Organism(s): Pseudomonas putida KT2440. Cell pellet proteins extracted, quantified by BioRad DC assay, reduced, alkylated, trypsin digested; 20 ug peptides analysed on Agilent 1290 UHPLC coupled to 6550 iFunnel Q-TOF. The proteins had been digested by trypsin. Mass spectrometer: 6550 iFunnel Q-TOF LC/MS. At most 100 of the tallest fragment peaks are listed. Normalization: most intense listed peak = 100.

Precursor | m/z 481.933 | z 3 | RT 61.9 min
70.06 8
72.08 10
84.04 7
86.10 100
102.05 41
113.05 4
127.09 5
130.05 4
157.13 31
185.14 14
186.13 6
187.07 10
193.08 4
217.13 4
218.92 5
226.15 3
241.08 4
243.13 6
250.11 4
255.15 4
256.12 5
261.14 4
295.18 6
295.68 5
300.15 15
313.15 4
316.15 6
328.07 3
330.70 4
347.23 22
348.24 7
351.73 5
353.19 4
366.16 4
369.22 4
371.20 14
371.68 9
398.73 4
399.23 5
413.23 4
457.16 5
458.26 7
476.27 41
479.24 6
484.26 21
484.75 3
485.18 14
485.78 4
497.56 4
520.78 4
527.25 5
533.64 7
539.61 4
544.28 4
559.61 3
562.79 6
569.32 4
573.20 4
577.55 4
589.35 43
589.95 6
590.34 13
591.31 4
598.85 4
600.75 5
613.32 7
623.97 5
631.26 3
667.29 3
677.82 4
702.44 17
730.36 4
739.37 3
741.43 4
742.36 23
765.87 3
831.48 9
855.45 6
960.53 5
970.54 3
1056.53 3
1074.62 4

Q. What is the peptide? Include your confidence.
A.
1) AIGELEELLESLK (99%)

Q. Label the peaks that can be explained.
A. [(347.23, "y3"), (476.27, "y4"), (589.35, "y5"), (295.18, "y5 2+"), (702.44, "y6"), (351.73, "y6 2+"), (831.48, "y7"), (960.53, "y8"), (371.20, "b4"), (613.32, "b6"), (742.36, "b7"), (855.45, "b8"), (458.26, "y4-H2O"), (353.19, "b4-H2O"), (157.13, "a2"), (243.13, "EL internal"), (86.10, "immonium L/I"), (102.05, "immonium E")]

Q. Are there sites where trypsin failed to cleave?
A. Missed cleavages: none.

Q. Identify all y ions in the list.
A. y3, y4, y5, y6, y7 and y8.

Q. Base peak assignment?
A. The peak at m/z 86.10 is assigned to immonium L/I, which represents the immonium ion of leucine or isoleucine.